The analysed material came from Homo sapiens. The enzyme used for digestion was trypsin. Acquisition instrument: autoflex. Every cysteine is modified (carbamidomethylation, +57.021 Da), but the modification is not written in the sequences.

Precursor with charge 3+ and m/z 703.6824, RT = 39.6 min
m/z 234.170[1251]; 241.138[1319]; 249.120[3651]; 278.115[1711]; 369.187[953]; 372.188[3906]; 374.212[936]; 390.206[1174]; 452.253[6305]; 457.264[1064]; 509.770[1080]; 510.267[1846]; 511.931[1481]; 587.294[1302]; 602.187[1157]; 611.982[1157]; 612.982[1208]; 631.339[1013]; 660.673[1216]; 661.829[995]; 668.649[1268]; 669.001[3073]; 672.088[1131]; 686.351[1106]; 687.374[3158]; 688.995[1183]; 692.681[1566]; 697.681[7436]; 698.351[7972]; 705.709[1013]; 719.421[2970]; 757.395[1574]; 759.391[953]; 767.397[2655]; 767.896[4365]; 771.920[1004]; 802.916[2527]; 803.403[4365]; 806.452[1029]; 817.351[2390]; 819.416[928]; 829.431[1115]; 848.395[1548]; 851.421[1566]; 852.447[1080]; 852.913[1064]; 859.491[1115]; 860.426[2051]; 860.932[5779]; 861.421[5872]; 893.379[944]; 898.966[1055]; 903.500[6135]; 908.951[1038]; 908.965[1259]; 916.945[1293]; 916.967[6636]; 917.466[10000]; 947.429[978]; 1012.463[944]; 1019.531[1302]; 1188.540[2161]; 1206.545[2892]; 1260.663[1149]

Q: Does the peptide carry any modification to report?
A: No modifications to list.

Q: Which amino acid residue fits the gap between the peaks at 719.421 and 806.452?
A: The gap amounts to 87.031; the matching residue is serine (S) at residue mass 87.032.

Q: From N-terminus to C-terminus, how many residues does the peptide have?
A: 18 residues.

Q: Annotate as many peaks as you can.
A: {"y6": 719.421, "y7 +S": 806.452, "y8 +P": 903.500, "y8^2+": 452.253, "y9^2+ +D": 509.770, "y11 +NK": 1260.663, "y12^2+ +L": 687.374, "y13^2+ +C": 767.397, "y14^2+ +A": 802.916, "y15^2+ +D": 860.426, "y16^2+ +I": 916.967, "y17^3+ +F": 660.673, "b3 +EFI": 390.206, "b10": 1206.545, "y15-18^2+": 851.421, "b3-18": 372.188, "b10-18": 1188.540, "a2": 249.120, "p-18^3+": 697.681, "y13^2+ isotope": 767.896, "y16^2+ isotope": 917.466}

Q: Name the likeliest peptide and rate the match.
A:
  EFIDACLNKDPSFRPTAK (firm, 99%)